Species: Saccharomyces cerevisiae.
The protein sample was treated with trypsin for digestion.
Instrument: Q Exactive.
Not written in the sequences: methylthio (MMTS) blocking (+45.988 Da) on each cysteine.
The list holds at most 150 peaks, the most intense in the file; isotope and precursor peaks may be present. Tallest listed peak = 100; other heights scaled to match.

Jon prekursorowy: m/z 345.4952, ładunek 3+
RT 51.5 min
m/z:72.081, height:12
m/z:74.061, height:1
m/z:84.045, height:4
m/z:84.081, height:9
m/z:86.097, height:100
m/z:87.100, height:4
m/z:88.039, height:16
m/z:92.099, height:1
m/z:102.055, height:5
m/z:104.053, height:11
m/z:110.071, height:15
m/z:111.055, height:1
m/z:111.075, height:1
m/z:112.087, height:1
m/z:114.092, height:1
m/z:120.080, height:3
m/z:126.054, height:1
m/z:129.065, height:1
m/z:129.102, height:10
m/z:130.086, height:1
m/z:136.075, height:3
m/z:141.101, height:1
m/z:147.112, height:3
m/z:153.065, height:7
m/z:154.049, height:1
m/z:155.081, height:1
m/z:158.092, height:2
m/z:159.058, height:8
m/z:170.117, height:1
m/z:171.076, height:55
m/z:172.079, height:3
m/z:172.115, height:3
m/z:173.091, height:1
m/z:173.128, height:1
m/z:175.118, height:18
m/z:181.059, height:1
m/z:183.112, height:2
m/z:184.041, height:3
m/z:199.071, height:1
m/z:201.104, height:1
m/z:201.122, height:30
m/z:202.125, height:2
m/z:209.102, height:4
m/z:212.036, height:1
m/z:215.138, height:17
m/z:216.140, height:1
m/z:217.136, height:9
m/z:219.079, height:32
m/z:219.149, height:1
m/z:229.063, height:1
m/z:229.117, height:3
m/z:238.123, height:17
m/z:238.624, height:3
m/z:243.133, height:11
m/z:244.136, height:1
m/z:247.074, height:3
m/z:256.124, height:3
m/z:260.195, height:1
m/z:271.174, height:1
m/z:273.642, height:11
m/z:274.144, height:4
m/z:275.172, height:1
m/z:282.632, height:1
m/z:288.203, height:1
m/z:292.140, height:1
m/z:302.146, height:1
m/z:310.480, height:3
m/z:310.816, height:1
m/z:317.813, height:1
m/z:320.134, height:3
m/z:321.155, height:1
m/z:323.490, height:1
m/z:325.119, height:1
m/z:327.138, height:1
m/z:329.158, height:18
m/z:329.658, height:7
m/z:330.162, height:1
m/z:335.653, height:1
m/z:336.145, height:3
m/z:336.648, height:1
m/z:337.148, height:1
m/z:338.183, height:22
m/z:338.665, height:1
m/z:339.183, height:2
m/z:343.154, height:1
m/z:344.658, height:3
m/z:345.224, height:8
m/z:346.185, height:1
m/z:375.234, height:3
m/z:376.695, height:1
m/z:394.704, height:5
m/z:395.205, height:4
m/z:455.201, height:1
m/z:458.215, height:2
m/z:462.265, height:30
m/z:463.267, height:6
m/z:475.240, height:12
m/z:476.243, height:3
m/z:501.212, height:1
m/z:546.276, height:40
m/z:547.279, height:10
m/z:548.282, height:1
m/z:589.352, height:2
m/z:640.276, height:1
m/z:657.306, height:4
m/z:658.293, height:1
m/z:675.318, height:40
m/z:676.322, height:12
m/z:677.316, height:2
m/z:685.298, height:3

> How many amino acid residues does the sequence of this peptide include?
Number of residues: 8.

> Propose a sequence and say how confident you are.
DMIEAHYR
Confidence: 99%

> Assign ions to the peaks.
175.118,y1
338.183,y2
475.240,y3
238.123,y3(2+)
546.276,y4
273.642,y4(2+)
675.318,y5
394.704,y6(2+)
247.074,b2
158.092,y1-NH3
321.155,y2-NH3
458.215,y3-NH3
657.306,y5-H2O
658.293,y5-NH3
329.158,y5-H2O(2+)
229.063,b2-H2O
88.039,a1
219.079,a2
209.102,internal-AH
215.138,internal-IE-CO
243.133,internal-IE
84.045,E-H2O immonium
86.097,L/I immonium
102.055,E immonium
104.053,M immonium
110.071,H immonium
112.087,R-NH3 immonium
136.075,Y immonium
87.100,L/I immonium+i
111.075,H immonium+i
216.140,internal-IE-CO+i
238.624,y3(2+)+i
244.136,internal-IE+i
274.144,y4(2+)+i
329.658,y5-H2O(2+)+i
330.162,y5-H2O(2+)+2i
339.183,y2+i
395.205,y6(2+)+i
476.243,y3+i
547.279,y4+i
548.282,y4+2i
676.322,y5+i

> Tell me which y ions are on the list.
y1, y2, y3, y4, y5 and y6.